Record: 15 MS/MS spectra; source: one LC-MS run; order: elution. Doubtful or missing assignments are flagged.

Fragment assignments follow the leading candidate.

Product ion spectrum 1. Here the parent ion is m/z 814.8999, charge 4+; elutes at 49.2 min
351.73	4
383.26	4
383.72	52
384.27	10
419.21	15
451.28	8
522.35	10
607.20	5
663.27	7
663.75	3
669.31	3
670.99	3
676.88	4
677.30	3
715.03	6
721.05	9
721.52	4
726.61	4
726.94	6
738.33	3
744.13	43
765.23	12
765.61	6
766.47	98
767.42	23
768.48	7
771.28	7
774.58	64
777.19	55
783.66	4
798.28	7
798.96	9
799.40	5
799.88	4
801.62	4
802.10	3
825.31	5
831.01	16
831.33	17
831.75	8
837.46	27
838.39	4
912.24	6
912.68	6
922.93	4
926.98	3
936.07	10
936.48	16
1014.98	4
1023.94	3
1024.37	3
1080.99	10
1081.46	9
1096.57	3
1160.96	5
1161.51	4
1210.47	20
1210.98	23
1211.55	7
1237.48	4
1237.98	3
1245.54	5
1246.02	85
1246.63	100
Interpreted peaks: 451.28 -> y1, 522.35 -> y2, 669.31 -> y3, 766.47 -> y4, 383.72 -> y4++, 837.46 -> y5, 419.21 -> y5++, 936.48 -> y6, 1096.57 -> y7, 663.27 -> b9++, 1023.94 -> b16++, 1080.99 -> b17++, 721.05 -> b17+++, 1160.96 -> b18++, 774.58 -> b18+++, 1210.98 -> b19++, 1246.02 -> b20++, 831.33 -> b20+++, 936.07 -> b23+++, 767.42 -> y4 13C, 838.39 -> y5 13C
Sequence: [TMTpro]-YDAANHHVISNASC[Carbamidomethyl]TTNC[Carbamidomethyl]VAPM[Oxidation]AK[TMTpro], very strong, 99%
Precursor mass error: -0.5 ppm
Explained intensity: 53%
Residues whose order the peaks leave open: Y1-I9, S10-T16

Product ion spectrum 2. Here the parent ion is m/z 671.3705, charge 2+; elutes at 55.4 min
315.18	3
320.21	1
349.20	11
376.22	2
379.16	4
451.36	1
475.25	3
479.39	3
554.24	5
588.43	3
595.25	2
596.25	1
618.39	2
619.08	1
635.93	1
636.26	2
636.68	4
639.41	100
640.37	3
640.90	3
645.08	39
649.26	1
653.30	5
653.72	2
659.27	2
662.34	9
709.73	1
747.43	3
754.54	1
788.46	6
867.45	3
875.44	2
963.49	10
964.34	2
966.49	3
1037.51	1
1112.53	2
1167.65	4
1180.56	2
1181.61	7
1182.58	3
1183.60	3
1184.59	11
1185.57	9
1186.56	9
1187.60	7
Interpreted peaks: 554.24 -> y4, 867.45 -> y7, 966.49 -> y8, 376.22 -> b1, 475.25 -> b2, 588.43 -> b3, 788.46 -> b5, 1167.65 -> b8, 662.34 -> parent-H2O++
Sequence: [TMTpro]-AVIAESYER, strong, 90%
Precursor mass error: +0.3 ppm
Explained intensity: 13%
Residues whose order the peaks leave open: A4-E5, S6-E8

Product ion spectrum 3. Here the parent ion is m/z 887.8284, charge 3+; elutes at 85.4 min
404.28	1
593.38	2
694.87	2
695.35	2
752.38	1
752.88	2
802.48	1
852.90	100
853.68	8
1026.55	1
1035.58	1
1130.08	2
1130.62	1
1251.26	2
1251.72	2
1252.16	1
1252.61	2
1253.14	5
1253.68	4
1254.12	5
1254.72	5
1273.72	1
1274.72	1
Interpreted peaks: 593.38 -> y5, 1130.08 -> y18++, 1273.72 -> b10, 1274.72 -> b10 13C
Sequence: [TMTpro]-VVGLEIGADDYVTK[TMTpro]PFSSR, strong, 90%
Precursor mass error: -1.4 ppm
Explained intensity: 5%
Residues whose order the peaks leave open: V2-D10, Y11-K14, P15-R19

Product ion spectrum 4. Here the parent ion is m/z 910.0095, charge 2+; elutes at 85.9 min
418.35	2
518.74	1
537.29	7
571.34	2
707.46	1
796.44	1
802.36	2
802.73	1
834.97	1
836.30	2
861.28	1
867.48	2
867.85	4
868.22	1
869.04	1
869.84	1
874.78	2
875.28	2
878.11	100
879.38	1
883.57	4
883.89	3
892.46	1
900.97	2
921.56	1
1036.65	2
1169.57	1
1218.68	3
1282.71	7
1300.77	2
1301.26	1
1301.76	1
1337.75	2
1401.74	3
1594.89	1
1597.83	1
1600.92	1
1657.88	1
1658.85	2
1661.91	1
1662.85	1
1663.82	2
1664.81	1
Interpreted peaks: 537.29 -> y5, 1401.74 -> y13, 1282.71 -> b9
Sequence: [TMTpro]-LGM[Oxidation]FELTGLPPAPR, strong, 90%
Precursor mass error: +0.6 ppm
Explained intensity: 10%
Residues whose order the peaks leave open: G2-L9, P10-R14

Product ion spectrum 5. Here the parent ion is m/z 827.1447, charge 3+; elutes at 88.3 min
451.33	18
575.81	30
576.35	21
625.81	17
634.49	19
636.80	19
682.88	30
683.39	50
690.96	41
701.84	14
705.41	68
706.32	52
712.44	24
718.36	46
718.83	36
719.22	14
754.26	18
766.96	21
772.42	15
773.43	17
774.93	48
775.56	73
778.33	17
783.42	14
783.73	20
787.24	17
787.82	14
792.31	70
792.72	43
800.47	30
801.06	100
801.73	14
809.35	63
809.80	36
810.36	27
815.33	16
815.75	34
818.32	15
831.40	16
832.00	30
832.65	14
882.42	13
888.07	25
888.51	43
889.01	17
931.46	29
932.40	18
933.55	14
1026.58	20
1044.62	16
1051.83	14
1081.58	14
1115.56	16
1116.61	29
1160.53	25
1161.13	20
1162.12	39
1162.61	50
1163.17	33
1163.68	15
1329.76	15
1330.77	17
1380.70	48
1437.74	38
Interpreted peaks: 705.41 -> y7, 818.32 -> y8, 931.46 -> y9, 1044.62 -> y10, 1115.56 -> y11, 1329.76 -> y13, 575.81 -> b5++, 683.39 -> b7++, 718.36 -> b8++, 774.93 -> b9++, 832.00 -> b10++, 888.51 -> b11++, 800.47 -> y8-H2O, 932.40 -> y9 13C
Sequence: [TMTpro]-K[TMTpro]QLGDVDAILIPGGFGDR, strong, 90%
Precursor mass error: +1.3 ppm
Explained intensity: 25%
Residues whose order the peaks leave open: K1-D5, V6-D7, P12-R18

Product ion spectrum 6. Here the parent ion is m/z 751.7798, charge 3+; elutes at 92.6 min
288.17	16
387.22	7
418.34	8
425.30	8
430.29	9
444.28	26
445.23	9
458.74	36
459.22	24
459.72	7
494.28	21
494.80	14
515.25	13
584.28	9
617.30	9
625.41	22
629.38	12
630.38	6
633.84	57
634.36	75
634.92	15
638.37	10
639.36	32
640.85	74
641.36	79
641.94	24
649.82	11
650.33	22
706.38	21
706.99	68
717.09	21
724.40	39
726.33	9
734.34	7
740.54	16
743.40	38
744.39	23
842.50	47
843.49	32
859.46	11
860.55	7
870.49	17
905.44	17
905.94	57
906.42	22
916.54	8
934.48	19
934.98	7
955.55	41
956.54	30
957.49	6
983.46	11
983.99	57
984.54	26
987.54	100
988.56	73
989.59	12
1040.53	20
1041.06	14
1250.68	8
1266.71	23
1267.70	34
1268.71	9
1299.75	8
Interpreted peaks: 288.17 -> y2, 387.22 -> y3, 444.28 -> y4, 515.25 -> y5, 629.38 -> y6, 743.40 -> y7, 842.50 -> y8, 955.55 -> y9, 1266.71 -> y12, 634.36 -> y12++, 418.34 -> b1, 617.30 -> b3, 859.46 -> b5, 430.29 -> b5++, 916.54 -> b6, 458.74 -> b6++, 987.54 -> b7, 494.28 -> b7++, 650.33 -> b10++, 706.38 -> b11++, 870.49 -> b14++, 905.94 -> b15++, 934.48 -> b16++, 983.99 -> b17++, 726.33 -> y7-NH3, 584.28 -> b9-H2O++, 640.85 -> b10-H2O++, 445.23 -> y4 13C, 630.38 -> y6 13C, 744.39 -> y7 13C, 843.49 -> y8 13C, 860.55 -> b5 13C, 956.54 -> y9 13C, 988.56 -> b7 13C
Sequence: [TMTpro]-IAQELGAPTILVNNAGVLR, very strong, 99%
Precursor mass error: -0.1 ppm
Explained intensity: 60%
Residues whose order the peaks leave open: A2-Q3, E4-L5, P8-I10, L18-R19

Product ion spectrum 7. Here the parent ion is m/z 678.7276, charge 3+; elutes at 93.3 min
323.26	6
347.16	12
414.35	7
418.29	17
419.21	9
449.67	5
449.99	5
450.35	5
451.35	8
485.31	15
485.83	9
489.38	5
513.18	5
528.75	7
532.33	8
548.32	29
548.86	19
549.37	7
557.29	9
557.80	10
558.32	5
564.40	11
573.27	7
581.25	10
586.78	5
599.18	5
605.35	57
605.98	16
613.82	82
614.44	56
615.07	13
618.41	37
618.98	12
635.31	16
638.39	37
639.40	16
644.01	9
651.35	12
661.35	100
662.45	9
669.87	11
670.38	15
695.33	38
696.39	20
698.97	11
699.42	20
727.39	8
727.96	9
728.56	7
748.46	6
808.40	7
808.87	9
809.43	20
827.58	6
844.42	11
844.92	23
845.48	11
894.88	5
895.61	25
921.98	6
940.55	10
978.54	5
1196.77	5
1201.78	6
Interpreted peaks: 347.16 -> y3, 581.25 -> y5, 638.39 -> y6, 695.33 -> y7, 808.40 -> y8, 978.54 -> y10, 827.58 -> b6, 528.75 -> b9++, 557.80 -> b10++, 613.82 -> b11++, 670.38 -> b12++, 699.42 -> b13++, 727.39 -> b14++, 844.42 -> b16++, 548.32 -> b10-H2O++, 605.35 -> b11-H2O++, 661.35 -> b12-H2O++, 418.29 -> b1 or y4, 808.87 -> y18++ or b15++, 696.39 -> y7 13C
Sequence: [TMTpro]-IPAAAVAASGLIGGYATAR, very strong, 99%
Precursor mass error: +0.8 ppm
Explained intensity: 50%
Residues whose order the peaks leave open: I1-V6, A7-S9, Y15-A16, T17-R19

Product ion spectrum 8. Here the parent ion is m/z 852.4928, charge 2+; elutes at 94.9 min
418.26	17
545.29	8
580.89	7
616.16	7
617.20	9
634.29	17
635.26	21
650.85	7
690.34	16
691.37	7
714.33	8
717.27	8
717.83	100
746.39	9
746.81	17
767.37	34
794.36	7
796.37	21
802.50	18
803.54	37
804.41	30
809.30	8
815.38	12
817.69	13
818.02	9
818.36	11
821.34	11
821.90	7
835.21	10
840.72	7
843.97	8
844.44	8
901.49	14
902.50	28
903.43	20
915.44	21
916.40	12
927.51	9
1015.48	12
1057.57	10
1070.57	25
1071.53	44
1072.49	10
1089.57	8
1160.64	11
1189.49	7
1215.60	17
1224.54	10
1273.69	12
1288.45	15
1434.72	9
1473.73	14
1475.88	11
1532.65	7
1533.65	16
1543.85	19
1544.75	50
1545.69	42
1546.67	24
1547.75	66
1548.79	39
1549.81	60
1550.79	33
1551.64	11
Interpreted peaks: 545.29 -> y5, 616.16 -> y6, 802.50 -> y7, 901.49 -> y8, 690.34 -> b4, 803.54 -> b5, 902.50 -> b6, 1070.57 -> b7-H2O, 1071.53 -> b7-NH3, 691.37 -> b4 13C, 903.43 -> b6 13C, 1072.49 -> b7-NH3 13C
Sequence: [TMTpro]-GQSLIVWAIAEGR, strong, 90%
Precursor mass error: +1.1 ppm
Explained intensity: 20%
Residues whose order the peaks leave open: G1-L4, I9-R13

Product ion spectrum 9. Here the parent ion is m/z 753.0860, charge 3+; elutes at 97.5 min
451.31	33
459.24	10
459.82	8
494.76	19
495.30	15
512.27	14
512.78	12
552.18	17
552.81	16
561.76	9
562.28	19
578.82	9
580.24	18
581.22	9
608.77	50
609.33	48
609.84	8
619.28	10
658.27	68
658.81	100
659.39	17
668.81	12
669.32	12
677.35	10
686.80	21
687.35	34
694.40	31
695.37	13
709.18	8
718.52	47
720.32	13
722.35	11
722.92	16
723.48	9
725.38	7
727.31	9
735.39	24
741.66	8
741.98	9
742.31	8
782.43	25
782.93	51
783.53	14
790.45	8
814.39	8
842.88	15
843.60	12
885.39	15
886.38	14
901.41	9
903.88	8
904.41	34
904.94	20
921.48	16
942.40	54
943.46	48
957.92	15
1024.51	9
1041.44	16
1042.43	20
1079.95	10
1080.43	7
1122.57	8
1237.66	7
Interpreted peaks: 451.31 -> y1, 580.24 -> y2, 694.40 -> y3, 921.48 -> y5, 1122.57 -> b7, 561.76 -> b7++, 1237.66 -> b8, 619.28 -> b8++, 668.81 -> b9++, 782.43 -> b11++, 904.41 -> b13++, 677.35 -> y3-NH3, 581.22 -> y2 13C, 695.37 -> y3 13C
Sequence: [TMTpro]-NLFTGWVDVNLNEK[TMTpro], strong, 90%
Precursor mass error: -1.7 ppm
Explained intensity: 19%
Residues whose order the peaks leave open: N1-V7, N10-L11

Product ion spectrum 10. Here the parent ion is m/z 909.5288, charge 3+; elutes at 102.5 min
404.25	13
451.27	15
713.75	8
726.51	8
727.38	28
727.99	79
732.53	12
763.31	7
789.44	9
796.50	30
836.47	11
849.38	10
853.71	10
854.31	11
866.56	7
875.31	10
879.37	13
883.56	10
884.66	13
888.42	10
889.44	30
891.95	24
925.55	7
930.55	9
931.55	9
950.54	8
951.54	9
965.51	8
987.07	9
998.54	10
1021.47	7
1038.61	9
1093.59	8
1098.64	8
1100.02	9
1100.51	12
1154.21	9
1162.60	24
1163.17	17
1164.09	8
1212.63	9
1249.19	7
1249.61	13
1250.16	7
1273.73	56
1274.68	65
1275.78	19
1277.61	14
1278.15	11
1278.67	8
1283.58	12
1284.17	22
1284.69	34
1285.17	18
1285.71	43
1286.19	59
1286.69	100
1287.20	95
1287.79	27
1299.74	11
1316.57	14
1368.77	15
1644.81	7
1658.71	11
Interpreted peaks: 884.66 -> y7, 1273.73 -> y10, 853.71 -> y11++, 889.44 -> y12++, 998.54 -> y14++, 1162.60 -> y17++, 404.25 -> b1, 879.37 -> b5, 950.54 -> b6, 1021.47 -> b7, 727.38 -> b8++, 1100.02 -> b14++, 866.56 -> y7-H2O, 732.53 -> b4 or y16+++
Sequence: [TMTpro]-VQAEFAAK[TMTpro]PYEELIQLIR, very strong, 99%
Precursor mass error: -0.7 ppm
Explained intensity: 20%
Residues whose order the peaks leave open: Q2-E4, P9-E11, E12-I14, Q15-R18

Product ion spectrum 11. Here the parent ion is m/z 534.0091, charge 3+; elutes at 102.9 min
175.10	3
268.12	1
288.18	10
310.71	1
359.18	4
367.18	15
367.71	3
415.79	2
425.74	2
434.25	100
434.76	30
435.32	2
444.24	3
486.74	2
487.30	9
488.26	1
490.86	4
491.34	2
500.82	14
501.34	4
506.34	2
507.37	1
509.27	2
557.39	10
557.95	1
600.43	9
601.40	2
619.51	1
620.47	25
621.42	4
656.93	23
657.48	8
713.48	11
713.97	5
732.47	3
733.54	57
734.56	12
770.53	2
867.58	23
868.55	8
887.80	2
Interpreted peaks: 175.10 -> y1, 288.18 -> y2, 359.18 -> y3, 487.30 -> y4, 600.43 -> y5, 713.48 -> y6, 770.53 -> y7, 867.58 -> y8, 434.25 -> y8++, 490.86 -> y9++, 620.47 -> b3, 733.54 -> b4, 367.18 -> b4++, 415.79 -> b5++, 444.24 -> b6++, 500.82 -> b7++, 557.39 -> b8++, 656.93 -> b10++, 488.26 -> y4 13C, 601.40 -> y5 13C, 734.56 -> b4 13C, 868.55 -> y8 13C
Sequence: [TMTpro]-TTLLPGLLQALR, very strong, 99%
Precursor mass error: +0.7 ppm
Explained intensity: 82%
Residues whose order the peaks leave open: T1-L3

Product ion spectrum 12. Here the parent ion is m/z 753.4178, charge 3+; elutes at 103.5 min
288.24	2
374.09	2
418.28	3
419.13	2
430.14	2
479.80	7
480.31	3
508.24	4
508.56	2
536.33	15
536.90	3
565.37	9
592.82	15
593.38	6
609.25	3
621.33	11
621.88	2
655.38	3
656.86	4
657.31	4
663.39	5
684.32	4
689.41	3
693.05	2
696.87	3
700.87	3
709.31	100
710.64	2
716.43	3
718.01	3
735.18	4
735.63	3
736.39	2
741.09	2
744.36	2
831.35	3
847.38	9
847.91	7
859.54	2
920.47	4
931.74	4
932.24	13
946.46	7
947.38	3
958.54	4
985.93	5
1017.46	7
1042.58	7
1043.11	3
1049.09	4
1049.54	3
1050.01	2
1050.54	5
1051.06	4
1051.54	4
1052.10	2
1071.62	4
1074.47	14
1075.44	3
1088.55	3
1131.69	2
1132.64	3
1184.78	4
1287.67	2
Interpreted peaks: 288.24 -> y2, 716.43 -> y6, 831.35 -> y7, 946.46 -> y8, 1017.46 -> y9, 1074.47 -> y10, 859.54 -> b6, 958.54 -> b7, 1071.62 -> b8, 536.33 -> b8++, 1184.78 -> b9, 592.82 -> b9++, 621.33 -> b10++, 1042.58 -> b18++, 947.38 -> y8 13C, 1075.44 -> y10 13C
Sequence: [TMTpro]-VGGLDLVLIGADDPEAMLR, strong, 90%
Precursor mass error: +0.1 ppm
Explained intensity: 27%
Residues whose order the peaks leave open: V1-L6, P14-M17

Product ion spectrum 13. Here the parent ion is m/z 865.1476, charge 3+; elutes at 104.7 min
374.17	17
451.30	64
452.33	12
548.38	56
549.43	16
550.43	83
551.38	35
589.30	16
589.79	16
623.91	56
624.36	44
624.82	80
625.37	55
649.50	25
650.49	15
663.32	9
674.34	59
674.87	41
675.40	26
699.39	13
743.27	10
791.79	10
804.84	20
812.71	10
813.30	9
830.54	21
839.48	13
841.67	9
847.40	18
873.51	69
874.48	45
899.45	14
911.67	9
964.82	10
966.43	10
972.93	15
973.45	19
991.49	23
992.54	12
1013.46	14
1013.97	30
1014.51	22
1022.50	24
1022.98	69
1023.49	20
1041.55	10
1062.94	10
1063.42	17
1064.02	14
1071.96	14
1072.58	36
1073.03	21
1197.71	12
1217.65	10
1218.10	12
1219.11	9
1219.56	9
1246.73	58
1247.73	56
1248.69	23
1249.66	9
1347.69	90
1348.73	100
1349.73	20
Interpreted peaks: 451.30 -> y1, 548.38 -> y2, 663.32 -> y3, 873.51 -> y5, 1246.73 -> y8, 623.91 -> y8++, 991.49 -> b6, 624.82 -> b8++, 1347.69 -> b9, 674.34 -> b9++, 1071.96 -> b16++, 973.45 -> b6-H2O, 1014.51 -> b15-H2O++, 452.33 -> y1 13C, 549.43 -> y2 13C, 874.48 -> y5 13C, 992.54 -> b6 13C, 1247.73 -> y8 13C
Sequence: [TMTpro]-TIDDIEWAVPYLPIDPK[TMTpro], strong, 90%
Precursor mass error: -4.9 ppm
Explained intensity: 42%
Residues whose order the peaks leave open: T1-E6, W7-A8, P10-L12, P13-I14

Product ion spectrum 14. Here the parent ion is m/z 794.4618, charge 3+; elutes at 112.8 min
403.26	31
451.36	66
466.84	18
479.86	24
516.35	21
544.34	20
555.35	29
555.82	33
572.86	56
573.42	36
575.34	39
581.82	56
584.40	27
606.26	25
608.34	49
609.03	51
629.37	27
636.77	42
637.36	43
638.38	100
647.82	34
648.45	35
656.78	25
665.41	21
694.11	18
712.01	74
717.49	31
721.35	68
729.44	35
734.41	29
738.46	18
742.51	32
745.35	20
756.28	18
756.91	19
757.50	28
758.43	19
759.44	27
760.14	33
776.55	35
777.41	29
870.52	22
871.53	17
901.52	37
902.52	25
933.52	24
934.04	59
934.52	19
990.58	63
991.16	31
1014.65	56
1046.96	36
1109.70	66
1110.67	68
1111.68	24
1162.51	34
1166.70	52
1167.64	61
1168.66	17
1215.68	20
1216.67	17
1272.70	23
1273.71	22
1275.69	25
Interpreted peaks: 403.26 -> y3, 516.35 -> y4, 629.37 -> y5, 757.50 -> y6, 870.52 -> y7, 1109.70 -> y10, 555.82 -> y10++, 1166.70 -> y11, 647.82 -> y13++, 717.49 -> b4, 901.52 -> b6, 1215.68 -> b10, 608.34 -> b10++, 1272.70 -> b11, 636.77 -> b11++, 721.35 -> b13++, 756.91 -> b14++, 933.52 -> b17++, 990.58 -> b18++, 1046.96 -> b19++, 902.52 -> b6 13C, 1216.67 -> b10 13C, 1273.71 -> b11 13C
Sequence: [TMTpro]-DLLAALGEGAGPAALQLLLDR, very strong, 99%
Precursor mass error: -0.6 ppm
Explained intensity: 35%
Residues whose order the peaks leave open: D1-A4, A5-L6, G7-E8, G9-A10, P12-A13, D20-R21

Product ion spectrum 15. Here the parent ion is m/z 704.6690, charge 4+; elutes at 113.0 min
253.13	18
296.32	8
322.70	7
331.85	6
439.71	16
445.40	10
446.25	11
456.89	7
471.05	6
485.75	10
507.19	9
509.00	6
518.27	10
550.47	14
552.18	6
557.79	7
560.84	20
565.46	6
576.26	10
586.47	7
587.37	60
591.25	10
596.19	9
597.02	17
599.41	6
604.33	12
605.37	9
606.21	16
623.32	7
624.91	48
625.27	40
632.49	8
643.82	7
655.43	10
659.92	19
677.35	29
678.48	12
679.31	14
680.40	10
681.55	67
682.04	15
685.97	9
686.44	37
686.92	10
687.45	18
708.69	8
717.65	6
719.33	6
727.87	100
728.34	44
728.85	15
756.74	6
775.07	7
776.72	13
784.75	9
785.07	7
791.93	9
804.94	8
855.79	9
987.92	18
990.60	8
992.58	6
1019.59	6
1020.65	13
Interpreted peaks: 565.46 -> y3, 679.31 -> y4, 727.87 -> y12++, 784.75 -> y13++, 624.91 -> b9++, 681.55 -> b10++, 1019.59 -> b17++
Sequence: [TMTpro]-LAELFLEAGLPPGVLNVVNGGK[TMTpro], weak, 60%

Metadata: Derived from Streptomyces formicae. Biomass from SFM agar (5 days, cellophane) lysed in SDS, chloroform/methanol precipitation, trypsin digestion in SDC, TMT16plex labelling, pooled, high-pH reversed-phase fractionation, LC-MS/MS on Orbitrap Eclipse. The sample: material: whole-cell biomass; medium: SFM agar; time: 5 days growth. Digestion protease: trypsin. The instrument was Orbitrap Eclipse, and the fragmentation method was CID. Fragment masses are of low resolution, good to about 0.5 m/z.